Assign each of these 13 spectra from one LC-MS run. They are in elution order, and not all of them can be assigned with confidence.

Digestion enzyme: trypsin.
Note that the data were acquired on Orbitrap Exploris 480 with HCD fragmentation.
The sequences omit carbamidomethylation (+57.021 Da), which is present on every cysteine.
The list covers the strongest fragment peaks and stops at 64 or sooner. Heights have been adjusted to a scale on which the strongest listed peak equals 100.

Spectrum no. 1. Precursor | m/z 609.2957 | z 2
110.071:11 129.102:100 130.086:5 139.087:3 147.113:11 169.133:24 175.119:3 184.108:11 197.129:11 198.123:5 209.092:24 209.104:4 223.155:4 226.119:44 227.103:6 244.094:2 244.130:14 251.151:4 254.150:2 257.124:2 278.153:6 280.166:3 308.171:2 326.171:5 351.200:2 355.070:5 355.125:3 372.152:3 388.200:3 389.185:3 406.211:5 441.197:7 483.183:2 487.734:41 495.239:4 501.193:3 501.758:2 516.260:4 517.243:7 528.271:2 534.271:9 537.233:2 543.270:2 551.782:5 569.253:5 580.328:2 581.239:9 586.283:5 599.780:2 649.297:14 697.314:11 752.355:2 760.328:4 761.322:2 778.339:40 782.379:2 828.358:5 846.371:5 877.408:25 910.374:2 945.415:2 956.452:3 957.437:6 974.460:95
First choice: DKPVEDQQMK (99%)
Matched peaks:
110.071 11 none
129.102 100 y1-H2O
130.086 5 y1-NH3
139.087 3 none
147.113 11 y1
169.133 24 int. PV-CO
175.119 3 none
184.108 11 none
197.129 11 int. PV
198.123 5 none
209.092 24 none
209.104 4 none
223.155 4 none
226.119 44 b2-H2O
227.103 6 b2-NH3
244.094 2 int. DQ
244.130 14 b2
251.151 4 none
254.150 2 none
257.124 2 int. QQ
278.153 6 y2
280.166 3 none
308.171 2 none
326.171 5 int. PVE
351.200 2 none
355.070 5 none
355.125 3 none
372.152 3 int. DQQ
388.200 3 y3-H2O
389.185 3 y3-NH3
406.211 5 y3
441.197 7 int. PVED
483.183 2 none
487.734 41 y8^2
495.239 4 none
501.193 3 int. EDQQ
501.758 2 none
516.260 4 y4-H2O
517.243 7 y4-NH3
528.271 2 none
534.271 9 y4
537.233 2 none
543.270 2 y9-NH3^2
551.782 5 y9^2
569.253 5 int. PVEDQ
580.328 2 none
581.239 9 none
586.283 5 none
599.780 2 none
649.297 14 y5
697.314 11 int. PVEDQQ
752.355 2 none
760.328 4 y6-H2O
761.322 2 none
778.339 40 y6
782.379 2 none
828.358 5 none
846.371 5 none
877.408 25 y7
910.374 2 none
945.415 2 none
956.452 3 y8-H2O
957.437 6 y8-NH3
974.460 95 y8

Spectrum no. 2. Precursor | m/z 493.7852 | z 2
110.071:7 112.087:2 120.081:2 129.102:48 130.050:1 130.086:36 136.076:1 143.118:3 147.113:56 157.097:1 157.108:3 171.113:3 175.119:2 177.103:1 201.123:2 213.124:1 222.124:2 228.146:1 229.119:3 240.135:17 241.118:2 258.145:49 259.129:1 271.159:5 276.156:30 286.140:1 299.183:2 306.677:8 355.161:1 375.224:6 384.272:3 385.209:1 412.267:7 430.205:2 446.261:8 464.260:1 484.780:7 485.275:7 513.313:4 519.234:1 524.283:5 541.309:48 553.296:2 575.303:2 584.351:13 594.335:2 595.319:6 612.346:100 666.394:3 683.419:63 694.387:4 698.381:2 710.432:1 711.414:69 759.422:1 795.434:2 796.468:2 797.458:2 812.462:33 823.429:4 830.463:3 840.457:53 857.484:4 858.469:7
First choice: RAAIEAVEK (99%)
Matched peaks:
110.071 7 none
112.087 2 immonium R-NH3
120.081 2 none
129.102 48 y1-H2O
130.050 1 none
130.086 36 y1-NH3
136.076 1 none
143.118 3 int. AV-CO
147.113 56 y1
157.097 1 none
157.108 3 none
171.113 3 int. AV
175.119 2 none
177.103 1 none
201.123 2 int. VE-CO
213.124 1 none
222.124 2 none
228.146 1 b2
229.119 3 int. VE
240.135 17 none
241.118 2 none
258.145 49 y2-H2O
259.129 1 y2-NH3
271.159 5 b5^2
276.156 30 y2
286.140 1 none
299.183 2 b3
306.677 8 b6^2
355.161 1 none
375.224 6 y3
384.272 3 a4
385.209 1 int. AAIE
412.267 7 b4
430.205 2 none
446.261 8 y4
464.260 1 none
484.780 7 precursor-H2O^2
485.275 7 precursor-NH3^2
513.313 4 a5
519.234 1 none
524.283 5 b5-NH3
541.309 48 b5
553.296 2 none
575.303 2 y5
584.351 13 a6
594.335 2 b6-H2O
595.319 6 b6-NH3
612.346 100 b6
666.394 3 none
683.419 63 a7
694.387 4 b7-NH3
698.381 2 none
710.432 1 none
711.414 69 b7
759.422 1 y7
795.434 2 none
796.468 2 none
797.458 2 none
812.462 33 a8
823.429 4 b8-NH3
830.463 3 y8
840.457 53 b8
857.484 4 none
858.469 7 none

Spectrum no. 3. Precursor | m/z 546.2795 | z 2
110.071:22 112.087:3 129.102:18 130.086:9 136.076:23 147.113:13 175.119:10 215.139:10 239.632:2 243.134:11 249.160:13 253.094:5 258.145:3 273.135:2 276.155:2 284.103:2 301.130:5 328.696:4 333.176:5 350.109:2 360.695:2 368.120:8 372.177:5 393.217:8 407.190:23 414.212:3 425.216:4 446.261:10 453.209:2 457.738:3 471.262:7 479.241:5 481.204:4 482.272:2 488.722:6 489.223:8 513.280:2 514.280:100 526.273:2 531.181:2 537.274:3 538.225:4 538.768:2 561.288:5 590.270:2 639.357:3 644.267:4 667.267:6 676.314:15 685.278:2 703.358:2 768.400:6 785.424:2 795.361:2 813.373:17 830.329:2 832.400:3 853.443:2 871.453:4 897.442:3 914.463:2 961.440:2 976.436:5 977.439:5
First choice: LEELEM[Oxidation]RR (90%)
Matched peaks:
110.071 22 none
112.087 3 immonium R-NH3
129.102 18 none
130.086 9 none
136.076 23 none
147.113 13 none
175.119 10 y1
215.139 10 a2
239.632 2 none
243.134 11 b2
249.160 13 none
253.094 5 none
258.145 3 none
273.135 2 none
276.155 2 none
284.103 2 none
301.130 5 none
328.696 4 y5-CH4SO^2
333.176 5 none
350.109 2 none
360.695 2 y5^2
368.120 8 none
372.177 5 b3
393.217 8 y6-CH4SO^2
407.190 23 none
414.212 3 none
425.216 4 y6^2
446.261 10 none
453.209 2 none
457.738 3 none
471.262 7 none
479.241 5 none
481.204 4 none
482.272 2 none
488.722 6 none
489.223 8 none
513.280 2 none
514.280 100 precursor-CH4SO^2
526.273 2 none
531.181 2 none
537.274 3 precursor-H2O^2
538.225 4 none
538.768 2 none
561.288 5 none
590.270 2 y4-NH3
639.357 3 none
644.267 4 none
667.267 6 none
676.314 15 none
685.278 2 none
703.358 2 y5-NH3
768.400 6 none
785.424 2 y6-CH4SO
795.361 2 none
813.373 17 none
830.329 2 none
832.400 3 y6-NH3
853.443 2 b7-CH4SO
871.453 4 none
897.442 3 none
914.463 2 y7-CH4SO
961.440 2 y7-NH3
976.436 5 none
977.439 5 none
Another precursor seems to contribute: IYHDDLGEK, charge 2, m/z 545.26; its peaks: y1 147.113, y2 276.155, y3 333.176, b3 414.212, y4 446.261, y5 561.288, b5 644.267, y6 676.314, y7 813.373, y8 976.436

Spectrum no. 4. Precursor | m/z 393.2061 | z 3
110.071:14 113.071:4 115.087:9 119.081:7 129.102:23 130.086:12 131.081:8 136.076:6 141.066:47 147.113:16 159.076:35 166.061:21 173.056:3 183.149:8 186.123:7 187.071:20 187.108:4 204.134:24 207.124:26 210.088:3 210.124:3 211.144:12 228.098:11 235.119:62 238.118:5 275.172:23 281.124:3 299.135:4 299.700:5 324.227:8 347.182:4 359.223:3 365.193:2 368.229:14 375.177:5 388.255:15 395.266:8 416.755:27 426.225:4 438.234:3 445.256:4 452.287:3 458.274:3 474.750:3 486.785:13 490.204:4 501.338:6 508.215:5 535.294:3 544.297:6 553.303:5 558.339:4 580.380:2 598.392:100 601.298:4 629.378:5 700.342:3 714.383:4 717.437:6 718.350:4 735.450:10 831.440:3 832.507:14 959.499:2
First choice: TQPHIYAGYK (80%); alternatively TQPHIYAYGK (10%)
Matched peaks for the first candidate:
110.071 14 immonium H
113.071 4 none
115.087 9 none
119.081 7 none
129.102 23 y1-H2O
130.086 12 y1-NH3
131.081 8 none
136.076 6 immonium Y
141.066 47 none
147.113 16 y1
159.076 35 none
166.061 21 none
173.056 3 none
183.149 8 none
186.123 7 none
187.071 20 none
187.108 4 none
204.134 24 none
207.124 26 none
210.088 3 none
210.124 3 none
211.144 12 none
228.098 11 none
235.119 62 none
238.118 5 none
275.172 23 none
281.124 3 none
299.135 4 none
299.700 5 none
324.227 8 none
347.182 4 none
359.223 3 none
365.193 2 none
368.229 14 none
375.177 5 none
388.255 15 none
395.266 8 none
416.755 27 none
426.225 4 y7^2
438.234 3 y4
445.256 4 none
452.287 3 none
458.274 3 none
474.750 3 y8^2
486.785 13 none
490.204 4 none
501.338 6 none
508.215 5 none
535.294 3 none
544.297 6 none
553.303 5 none
558.339 4 none
580.380 2 none
598.392 100 none
601.298 4 y5
629.378 5 none
700.342 3 none
714.383 4 y6
717.437 6 none
718.350 4 none
735.450 10 none
831.440 3 none
832.507 14 none
959.499 2 none

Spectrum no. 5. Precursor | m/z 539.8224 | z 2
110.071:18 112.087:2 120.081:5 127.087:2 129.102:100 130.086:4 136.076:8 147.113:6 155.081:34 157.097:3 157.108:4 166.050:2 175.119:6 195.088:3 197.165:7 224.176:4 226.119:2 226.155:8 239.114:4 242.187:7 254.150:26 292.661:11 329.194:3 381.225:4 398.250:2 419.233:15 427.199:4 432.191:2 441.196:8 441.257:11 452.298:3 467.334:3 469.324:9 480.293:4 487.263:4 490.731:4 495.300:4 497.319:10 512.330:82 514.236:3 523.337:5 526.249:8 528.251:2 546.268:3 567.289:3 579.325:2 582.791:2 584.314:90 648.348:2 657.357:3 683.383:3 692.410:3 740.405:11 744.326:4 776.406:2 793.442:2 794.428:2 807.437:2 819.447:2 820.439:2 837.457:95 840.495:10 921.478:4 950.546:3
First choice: KIPGVPGTPGR (99%)
Matched peaks:
110.071 18 none
112.087 2 immonium R-NH3
120.081 5 none
127.087 2 none
129.102 100 none
130.086 4 none
136.076 8 none
147.113 6 none
155.081 34 none
157.097 3 none
157.108 4 y1-H2O
166.050 2 none
175.119 6 y1
195.088 3 none
197.165 7 none
224.176 4 b2-H2O
226.119 2 none
226.155 8 none
239.114 4 none
242.187 7 b2
254.150 26 int. PGV
292.661 11 y6^2
329.194 3 y3
381.225 4 none
398.250 2 none
419.233 15 y9^2
427.199 4 none
432.191 2 none
441.196 8 none
441.257 11 none
452.298 3 none
467.334 3 none
469.324 9 none
480.293 4 none
487.263 4 y5
490.731 4 none
495.300 4 none
497.319 10 none
512.330 82 none
514.236 3 none
523.337 5 none
526.249 8 none
528.251 2 none
546.268 3 none
567.289 3 y6-NH3
579.325 2 none
582.791 2 none
584.314 90 y6
648.348 2 none
657.357 3 none
683.383 3 y7
692.410 3 none
740.405 11 y8
744.326 4 none
776.406 2 none
793.442 2 none
794.428 2 none
807.437 2 none
819.447 2 y9-H2O
820.439 2 y9-NH3
837.457 95 y9
840.495 10 none
921.478 4 none
950.546 3 y10

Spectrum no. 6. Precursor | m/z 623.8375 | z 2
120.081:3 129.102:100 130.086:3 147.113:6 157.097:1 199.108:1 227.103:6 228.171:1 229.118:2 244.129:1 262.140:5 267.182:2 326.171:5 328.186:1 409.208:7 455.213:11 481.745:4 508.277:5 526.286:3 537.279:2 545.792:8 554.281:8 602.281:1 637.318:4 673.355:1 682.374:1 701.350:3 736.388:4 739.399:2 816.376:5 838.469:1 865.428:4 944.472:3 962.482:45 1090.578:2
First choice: GVKPEVEVFDK (99%)
Matched peaks:
120.081 3 immonium F
129.102 100 a2
130.086 3 y1-NH3
147.113 6 y1
157.097 1 b2
199.108 1 int. PE-CO
227.103 6 int. PE
228.171 1 int. VK
229.118 2 int. EV
244.129 1 y2-H2O
262.140 5 y2
267.182 2 b3-H2O
326.171 5 int. PEV
328.186 1 int. VEV
409.208 7 y3
455.213 11 int. PEVE
481.745 4 y8^2
508.277 5 y4
526.286 3 none
537.279 2 y9-NH3^2
545.792 8 y9^2
554.281 8 int. PEVEV
602.281 1 none
637.318 4 y5
673.355 1 none
682.374 1 none
701.350 3 int. PEVEVF
736.388 4 y6
739.399 2 b7
816.376 5 none
838.469 1 b8
865.428 4 y7
944.472 3 y8-H2O
962.482 45 y8
1090.578 2 y9

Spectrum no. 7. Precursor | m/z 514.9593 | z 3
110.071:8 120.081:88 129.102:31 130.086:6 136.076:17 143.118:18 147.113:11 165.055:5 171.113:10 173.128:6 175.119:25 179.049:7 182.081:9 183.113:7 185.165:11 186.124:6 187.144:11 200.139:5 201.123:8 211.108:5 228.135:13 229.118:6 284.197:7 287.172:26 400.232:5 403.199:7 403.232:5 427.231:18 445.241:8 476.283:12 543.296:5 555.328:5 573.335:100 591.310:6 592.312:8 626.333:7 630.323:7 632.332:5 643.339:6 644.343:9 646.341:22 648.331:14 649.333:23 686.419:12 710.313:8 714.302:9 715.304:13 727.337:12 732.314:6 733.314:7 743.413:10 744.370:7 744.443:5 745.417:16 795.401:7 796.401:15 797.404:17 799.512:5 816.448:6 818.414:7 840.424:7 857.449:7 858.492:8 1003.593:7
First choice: LNNPTGFIIPGSGKK (99%)
Matched peaks:
110.071 8 none
120.081 88 immonium F
129.102 31 y1-H2O
130.086 6 y1-NH3
136.076 17 none
143.118 18 none
147.113 11 y1
165.055 5 none
171.113 10 none
173.128 6 none
175.119 25 none
179.049 7 none
182.081 9 none
183.113 7 none
185.165 11 none
186.124 6 int. GK
187.144 11 none
200.139 5 a2
201.123 8 none
211.108 5 b2-NH3
228.135 13 b2
229.118 6 none
284.197 7 none
287.172 26 y6^2
400.232 5 none
403.199 7 int. PTGF
403.232 5 none
427.231 18 int. PGSGK
445.241 8 none
476.283 12 y5
543.296 5 none
555.328 5 y6-H2O
573.335 100 y6
591.310 6 none
592.312 8 none
626.333 7 none
630.323 7 none
632.332 5 none
643.339 6 none
644.343 9 none
646.341 22 none
648.331 14 none
649.333 23 none
686.419 12 y7
710.313 8 none
714.302 9 none
715.304 13 none
727.337 12 b7-NH3
732.314 6 none
733.314 7 none
743.413 10 none
744.370 7 b7
744.443 5 none
745.417 16 none
795.401 7 none
796.401 15 none
797.404 17 none
799.512 5 none
816.448 6 none
818.414 7 none
840.424 7 b8-NH3
857.449 7 b8
858.492 8 none
1003.593 7 y10

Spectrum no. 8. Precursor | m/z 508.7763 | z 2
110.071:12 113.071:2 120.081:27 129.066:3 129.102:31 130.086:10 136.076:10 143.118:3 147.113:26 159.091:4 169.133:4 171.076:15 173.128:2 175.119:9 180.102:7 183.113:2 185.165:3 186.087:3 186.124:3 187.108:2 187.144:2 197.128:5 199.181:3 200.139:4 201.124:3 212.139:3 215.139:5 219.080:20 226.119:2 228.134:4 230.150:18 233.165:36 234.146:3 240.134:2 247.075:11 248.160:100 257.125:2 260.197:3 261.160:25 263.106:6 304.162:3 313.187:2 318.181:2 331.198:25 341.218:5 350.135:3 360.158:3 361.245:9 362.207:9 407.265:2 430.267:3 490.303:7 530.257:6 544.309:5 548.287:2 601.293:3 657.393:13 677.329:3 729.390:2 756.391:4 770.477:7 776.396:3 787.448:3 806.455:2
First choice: DMILNVPSK (99%)
Matched peaks:
110.071 12 none
113.071 2 none
120.081 27 none
129.066 3 none
129.102 31 y1-H2O
130.086 10 y1-NH3
136.076 10 none
143.118 3 none
147.113 26 y1
159.091 4 none
169.133 4 none
171.076 15 none
173.128 2 none
175.119 9 none
180.102 7 none
183.113 2 none
185.165 3 none
186.087 3 none
186.124 3 none
187.108 2 none
187.144 2 none
197.128 5 none
199.181 3 none
200.139 4 none
201.124 3 none
212.139 3 none
215.139 5 none
219.080 20 a2
226.119 2 none
228.134 4 none
230.150 18 none
233.165 36 none
234.146 3 y2
240.134 2 none
247.075 11 b2
248.160 100 none
257.125 2 none
260.197 3 none
261.160 25 none
263.106 6 none
304.162 3 none
313.187 2 y3-H2O
318.181 2 none
331.198 25 y3
341.218 5 int. ILN
350.135 3 none
360.158 3 b3
361.245 9 none
362.207 9 none
407.265 2 none
430.267 3 y4
490.303 7 none
530.257 6 none
544.309 5 y5
548.287 2 none
601.293 3 none
657.393 13 y6
677.329 3 none
729.390 2 none
756.391 4 none
770.477 7 y7
776.396 3 none
787.448 3 none
806.455 2 none

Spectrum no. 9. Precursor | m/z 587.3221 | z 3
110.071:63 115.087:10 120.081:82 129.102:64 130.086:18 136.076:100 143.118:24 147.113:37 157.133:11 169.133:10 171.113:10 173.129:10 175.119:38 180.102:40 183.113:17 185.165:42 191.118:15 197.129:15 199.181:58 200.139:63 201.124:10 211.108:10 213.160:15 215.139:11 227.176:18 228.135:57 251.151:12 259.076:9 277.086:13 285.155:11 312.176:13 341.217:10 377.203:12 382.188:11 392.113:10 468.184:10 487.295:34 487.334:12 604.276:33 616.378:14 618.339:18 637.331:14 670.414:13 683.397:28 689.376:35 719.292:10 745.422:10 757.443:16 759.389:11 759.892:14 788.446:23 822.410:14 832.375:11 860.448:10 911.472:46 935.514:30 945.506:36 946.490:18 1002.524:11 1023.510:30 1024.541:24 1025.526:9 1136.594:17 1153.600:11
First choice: IIEGQNGLFVAMPSRK (90%)
Matched peaks:
110.071 63 none
115.087 10 none
120.081 82 immonium F
129.102 64 y1-H2O
130.086 18 y1-NH3
136.076 100 none
143.118 24 none
147.113 37 y1
157.133 11 none
169.133 10 none
171.113 10 none
173.129 10 none
175.119 38 none
180.102 40 none
183.113 17 none
185.165 42 none
191.118 15 none
197.129 15 none
199.181 58 a2
200.139 63 none
201.124 10 none
211.108 10 none
213.160 15 none
215.139 11 none
227.176 18 b2
228.135 57 none
251.151 12 none
259.076 9 none
277.086 13 none
285.155 11 int. NGL
312.176 13 none
341.217 10 none
377.203 12 none
382.188 11 none
392.113 10 none
468.184 10 none
487.295 34 y4
487.334 12 none
604.276 33 none
616.378 14 none
618.339 18 y5
637.331 14 b6-H2O
670.414 13 none
683.397 28 none
689.376 35 y6
719.292 10 none
745.422 10 none
757.443 16 none
759.389 11 none
759.892 14 none
788.446 23 y7
822.410 14 none
832.375 11 none
860.448 10 none
911.472 46 none
935.514 30 y8
945.506 36 none
946.490 18 none
1002.524 11 none
1023.510 30 none
1024.541 24 none
1025.526 9 none
1136.594 17 none
1153.600 11 none
Another precursor seems to contribute: IM[Oxidation]EDYGTPFHIYDEEAIRK, charge 4, m/z 586.53; its peaks: y4 487.334, y5 616.378, y6 745.422, y7 860.448, y8 1023.510, y9 1136.594

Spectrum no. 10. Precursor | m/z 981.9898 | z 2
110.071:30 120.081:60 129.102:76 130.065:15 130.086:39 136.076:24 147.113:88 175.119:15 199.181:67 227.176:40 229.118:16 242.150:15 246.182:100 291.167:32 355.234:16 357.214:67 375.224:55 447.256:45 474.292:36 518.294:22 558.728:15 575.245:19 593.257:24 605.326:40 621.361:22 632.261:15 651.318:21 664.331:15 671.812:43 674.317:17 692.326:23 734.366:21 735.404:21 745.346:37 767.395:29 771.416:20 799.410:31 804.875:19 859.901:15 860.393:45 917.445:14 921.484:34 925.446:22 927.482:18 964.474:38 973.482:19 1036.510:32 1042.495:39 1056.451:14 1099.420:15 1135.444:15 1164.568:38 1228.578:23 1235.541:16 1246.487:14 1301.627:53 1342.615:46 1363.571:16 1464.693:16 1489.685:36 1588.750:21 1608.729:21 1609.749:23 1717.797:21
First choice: ILQGSYHQDWNFVEVK (99%)
Matched peaks:
110.071 30 immonium H
120.081 60 immonium F
129.102 76 y1-H2O
130.065 15 none
130.086 39 y1-NH3
136.076 24 immonium Y
147.113 88 y1
175.119 15 none
199.181 67 a2
227.176 40 b2
229.118 16 int. VE
242.150 15 int. LQ
246.182 100 y2
291.167 32 none
355.234 16 b3
357.214 67 y3-H2O
375.224 55 y3
447.256 45 none
474.292 36 y4
518.294 22 none
558.728 15 none
575.245 19 none
593.257 24 none
605.326 40 none
621.361 22 y5
632.261 15 none
651.318 21 y10^2
664.331 15 none
671.812 43 b11^2
674.317 17 none
692.326 23 none
734.366 21 none
735.404 21 y6
745.346 37 b12^2
767.395 29 none
771.416 20 a7
799.410 31 b7
804.875 19 y13^2
859.901 15 y14-H2O^2
860.393 45 y14-NH3^2
917.445 14 none
921.484 34 y7
925.446 22 y15^2
927.482 18 none
964.474 38 none
973.482 19 precursor-NH3^2
1036.510 32 y8
1042.495 39 b9
1056.451 14 none
1099.420 15 none
1135.444 15 none
1164.568 38 y9
1228.578 23 b10
1235.541 16 none
1246.487 14 none
1301.627 53 y10
1342.615 46 b11
1363.571 16 none
1464.693 16 y11
1489.685 36 b12
1588.750 21 b13
1608.729 21 none
1609.749 23 none
1717.797 21 b14

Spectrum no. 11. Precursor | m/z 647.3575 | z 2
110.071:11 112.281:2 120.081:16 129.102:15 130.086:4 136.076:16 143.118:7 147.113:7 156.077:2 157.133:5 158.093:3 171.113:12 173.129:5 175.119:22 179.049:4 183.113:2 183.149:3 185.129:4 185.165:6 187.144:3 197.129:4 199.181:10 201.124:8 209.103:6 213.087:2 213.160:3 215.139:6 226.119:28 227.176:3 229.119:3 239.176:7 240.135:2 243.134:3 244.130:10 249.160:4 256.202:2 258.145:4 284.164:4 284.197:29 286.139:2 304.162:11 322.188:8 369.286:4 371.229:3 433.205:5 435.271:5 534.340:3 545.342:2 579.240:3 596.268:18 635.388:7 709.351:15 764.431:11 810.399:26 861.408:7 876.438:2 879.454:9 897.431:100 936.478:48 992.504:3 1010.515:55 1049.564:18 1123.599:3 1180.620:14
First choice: LGIISTLYEER (99%)
Matched peaks:
110.071 11 none
112.281 2 none
120.081 16 none
129.102 15 none
130.086 4 none
136.076 16 immonium Y
143.118 7 a2
147.113 7 none
156.077 2 none
157.133 5 none
158.093 3 y1-NH3
171.113 12 b2
173.129 5 int. IS-CO
175.119 22 y1
179.049 4 none
183.113 2 int. IS-H2O
183.149 3 none
185.129 4 none
185.165 6 none
187.144 3 int. TL-CO
197.129 4 int. TL-H2O
199.181 10 int. II-CO
201.124 8 int. IS
209.103 6 none
213.087 2 none
213.160 3 none
215.139 6 int. TL
226.119 28 none
227.176 3 int. II
229.119 3 none
239.176 7 none
240.135 2 none
243.134 3 none
244.130 10 none
249.160 4 none
256.202 2 a3
258.145 4 none
284.164 4 none
284.197 29 b3
286.139 2 none
304.162 11 y2
322.188 8 none
369.286 4 none
371.229 3 int. GIIS
433.205 5 y3
435.271 5 none
534.340 3 none
545.342 2 none
579.240 3 y4-NH3
596.268 18 y4
635.388 7 none
709.351 15 y5
764.431 11 none
810.399 26 y6
861.408 7 none
876.438 2 none
879.454 9 none
897.431 100 y7
936.478 48 none
992.504 3 y8-H2O
1010.515 55 y8
1049.564 18 none
1123.599 3 y9
1180.620 14 y10

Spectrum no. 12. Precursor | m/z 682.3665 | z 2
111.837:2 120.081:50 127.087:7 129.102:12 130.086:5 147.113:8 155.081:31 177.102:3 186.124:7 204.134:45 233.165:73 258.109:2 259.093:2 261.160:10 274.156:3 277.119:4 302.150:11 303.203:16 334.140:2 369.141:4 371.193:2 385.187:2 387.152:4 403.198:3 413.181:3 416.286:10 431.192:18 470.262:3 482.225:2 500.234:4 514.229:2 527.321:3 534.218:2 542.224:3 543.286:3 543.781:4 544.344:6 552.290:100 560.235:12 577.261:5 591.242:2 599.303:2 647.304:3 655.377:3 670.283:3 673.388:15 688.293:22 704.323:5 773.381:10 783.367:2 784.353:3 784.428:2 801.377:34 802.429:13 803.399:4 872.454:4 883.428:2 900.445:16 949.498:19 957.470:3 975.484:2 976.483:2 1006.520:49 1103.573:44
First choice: FIPGFEEQLVGK (99%)
Matched peaks:
111.837 2 none
120.081 50 immonium F
127.087 7 int. PG-CO
129.102 12 y1-H2O
130.086 5 y1-NH3
147.113 8 y1
155.081 31 int. PG
177.102 3 none
186.124 7 y2-H2O
204.134 45 y2
233.165 73 a2
258.109 2 int. EQ
259.093 2 int. EE
261.160 10 b2
274.156 3 none
277.119 4 int. FE
302.150 11 int. PGF
303.203 16 y3
334.140 2 int. GFE
369.141 4 int. EEQ-H2O
371.193 2 int. EQL
385.187 2 none
387.152 4 int. EEQ
403.198 3 none
413.181 3 none
416.286 10 y4
431.192 18 int. PGFE
470.262 3 int. EQLV
482.225 2 none
500.234 4 int. EEQL
514.229 2 none
527.321 3 y5-NH3
534.218 2 int. FEEQ
542.224 3 none
543.286 3 y10-H2O^2
543.781 4 y10-NH3^2
544.344 6 y5
552.290 100 y10^2
560.235 12 int. PGFEE
577.261 5 none
591.242 2 none
599.303 2 none
647.304 3 none
655.377 3 y6-H2O
670.283 3 none
673.388 15 y6
688.293 22 int. PGFEEQ
704.323 5 none
773.381 10 none
783.367 2 none
784.353 3 none
784.428 2 none
801.377 34 none
802.429 13 y7
803.399 4 none
872.454 4 none
883.428 2 none
900.445 16 none
949.498 19 y8
957.470 3 none
975.484 2 none
976.483 2 none
1006.520 49 y9
1103.573 44 y10

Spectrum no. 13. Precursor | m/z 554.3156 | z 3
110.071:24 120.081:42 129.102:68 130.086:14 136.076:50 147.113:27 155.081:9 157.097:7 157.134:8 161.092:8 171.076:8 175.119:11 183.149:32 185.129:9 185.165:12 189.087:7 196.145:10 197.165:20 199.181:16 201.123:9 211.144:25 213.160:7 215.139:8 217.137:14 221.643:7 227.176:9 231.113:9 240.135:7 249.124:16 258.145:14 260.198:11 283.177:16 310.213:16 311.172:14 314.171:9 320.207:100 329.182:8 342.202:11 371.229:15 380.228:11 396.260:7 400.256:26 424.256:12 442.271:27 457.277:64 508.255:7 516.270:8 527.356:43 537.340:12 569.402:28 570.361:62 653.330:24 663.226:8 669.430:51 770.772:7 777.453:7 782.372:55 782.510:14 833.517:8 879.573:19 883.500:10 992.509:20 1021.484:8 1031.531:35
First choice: KYFDVEPLVIGPGVK (99%)
Matched peaks:
110.071 24 none
120.081 42 immonium F
129.102 68 y1-H2O
130.086 14 y1-NH3
136.076 50 immonium Y
147.113 27 y1
155.081 9 none
157.097 7 none
157.134 8 none
161.092 8 none
171.076 8 none
175.119 11 none
183.149 32 none
185.129 9 none
185.165 12 none
189.087 7 none
196.145 10 none
197.165 20 none
199.181 16 none
201.123 9 none
211.144 25 none
213.160 7 none
215.139 8 none
217.137 14 none
221.643 7 none
227.176 9 none
231.113 9 none
240.135 7 none
249.124 16 none
258.145 14 none
260.198 11 none
283.177 16 none
310.213 16 int. PLV
311.172 14 int. GPGV
314.171 9 none
320.207 100 none
329.182 8 none
342.202 11 none
371.229 15 none
380.228 11 none
396.260 7 none
400.256 26 y4
424.256 12 none
442.271 27 none
457.277 64 y5
508.255 7 none
516.270 8 none
527.356 43 none
537.340 12 none
569.402 28 none
570.361 62 y6
653.330 24 b5
663.226 8 none
669.430 51 y7
770.772 7 none
777.453 7 none
782.372 55 b6
782.510 14 y8
833.517 8 none
879.573 19 y9
883.500 10 none
992.509 20 b8
1021.484 8 none
1031.531 35 none